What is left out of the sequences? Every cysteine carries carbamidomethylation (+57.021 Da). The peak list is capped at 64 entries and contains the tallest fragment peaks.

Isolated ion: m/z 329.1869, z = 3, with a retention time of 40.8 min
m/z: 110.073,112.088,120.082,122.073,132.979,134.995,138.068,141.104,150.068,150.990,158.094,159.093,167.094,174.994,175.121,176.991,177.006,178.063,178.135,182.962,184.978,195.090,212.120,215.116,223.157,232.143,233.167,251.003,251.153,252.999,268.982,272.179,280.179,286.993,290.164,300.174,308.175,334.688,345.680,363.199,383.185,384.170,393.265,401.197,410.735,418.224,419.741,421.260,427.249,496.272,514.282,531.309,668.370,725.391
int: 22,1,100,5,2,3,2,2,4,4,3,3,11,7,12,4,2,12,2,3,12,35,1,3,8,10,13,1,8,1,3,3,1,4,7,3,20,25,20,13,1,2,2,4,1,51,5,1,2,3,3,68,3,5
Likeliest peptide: FLGHLWGR
ID confidence: 0.99
Formula: C48H68N14O9
Theoretical neutral mass: 984.5294 Da
Backbone bonds with an ion: 7 of 7
Species: Homo sapiens
Order not shown by the fragments: none
Ion assignments: 175.121 = y1, 232.143 = y2, 418.224 = y3, 531.309 = y4, 668.370 = y5, 334.688 = y5++, 725.391 = y6, 363.199 = y6++, 419.741 = y7++, 158.094 = y1-NH3, 215.116 = y2-NH3, 401.197 = y3-NH3, 514.282 = y4-NH3, 300.174 = b3-H2O, 233.167 = a2, 167.094 = internal GH-CO, 195.090 = internal GH, 223.157 = internal HL-CO, 251.153 = internal HL, 308.175 = internal LGH, 421.260 = internal LGHL, 110.073 = immonium H, 112.088 = immonium R-NH3, 120.082 = immonium F, 159.093 = immonium W

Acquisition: The analysed material came from Homo sapiens. The peptides result from digestion with trypsin. Precursors were fragmented using HCD.